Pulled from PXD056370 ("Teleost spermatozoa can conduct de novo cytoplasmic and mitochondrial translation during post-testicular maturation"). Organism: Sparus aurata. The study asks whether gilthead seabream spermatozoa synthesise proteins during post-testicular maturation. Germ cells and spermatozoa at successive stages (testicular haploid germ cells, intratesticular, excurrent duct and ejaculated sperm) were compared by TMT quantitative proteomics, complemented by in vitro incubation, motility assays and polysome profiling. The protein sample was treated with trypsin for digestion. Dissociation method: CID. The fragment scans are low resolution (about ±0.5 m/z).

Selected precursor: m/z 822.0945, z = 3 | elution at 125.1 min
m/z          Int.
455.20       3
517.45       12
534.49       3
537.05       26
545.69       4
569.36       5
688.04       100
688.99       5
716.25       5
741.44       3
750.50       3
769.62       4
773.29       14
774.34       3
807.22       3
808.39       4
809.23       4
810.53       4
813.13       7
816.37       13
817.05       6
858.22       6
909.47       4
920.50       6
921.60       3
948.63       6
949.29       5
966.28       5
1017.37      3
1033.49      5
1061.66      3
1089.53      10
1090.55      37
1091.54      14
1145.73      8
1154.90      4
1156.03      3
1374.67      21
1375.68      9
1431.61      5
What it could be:
1. (tmt)-LDSPVVSYPPFPGNEANYLR (good)
Formula: C111[13C]4H171N26[15N]O33
Calculated mass: 2463.2637 Da
Precursor error: -0.8 ppm
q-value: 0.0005
Taxon: Sparus aurata
Neutral mass: 2463.262 Da
Annotated peaks: y9++ or a3 = 517.45, y12++ = 688.04, b5 = 741.44, y13++ = 769.62, y14++ = 813.13, precursor-H2O+++ = 816.37, b7-H2O = 909.47, y9 = 1033.49, y19++ = 1061.66, b18++ = 1089.53, b8 = 1090.55, b8 isotope = 1091.54, b19++ = 1145.73, y12 = 1374.67, y12 isotope = 1375.68, b11 = 1431.61